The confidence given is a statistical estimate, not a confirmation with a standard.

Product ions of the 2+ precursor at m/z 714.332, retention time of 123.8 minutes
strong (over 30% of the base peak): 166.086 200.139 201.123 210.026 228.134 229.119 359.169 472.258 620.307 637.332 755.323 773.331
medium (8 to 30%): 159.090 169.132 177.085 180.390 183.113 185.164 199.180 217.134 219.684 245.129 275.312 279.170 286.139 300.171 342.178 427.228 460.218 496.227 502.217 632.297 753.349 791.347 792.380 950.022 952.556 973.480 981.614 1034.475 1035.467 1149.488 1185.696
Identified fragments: 166.086 [y1+]; 279.170 [y2+]; 637.332 [y5+]; 229.119 [b2+]; 286.139 [b3+]; 502.217 [b5+]; 791.347 [b8+]; 1035.467 [b10+]; 1149.488 [b11+]; 620.307 [y5-NH3+]; 773.331 [b8-H2O+]; 201.123 [a2+]; 359.169 [internal PFN]; 460.218 [internal TPFN]; 472.258 [internal PFNL]
Sequences that fit:
  VEGSESTTPFNLF [0.99]
Calculated monoisotopic mass: 1426.6616 Da

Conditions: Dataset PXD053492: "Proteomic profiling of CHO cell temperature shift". Organism of origin: Cricetulus griseus. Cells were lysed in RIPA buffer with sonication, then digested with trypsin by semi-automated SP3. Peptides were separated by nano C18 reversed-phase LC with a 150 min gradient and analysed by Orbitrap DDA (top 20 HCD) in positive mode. Sample conditions: strain: CHO-K1 (monoclonal antibody producing); material: cells; medium: SFM-II; treatment: temperature shift to 31 °C. Protease for the digest: trypsin. Fragmentation was carried out by HCD, with Orbitrap Eclipse as the instrument.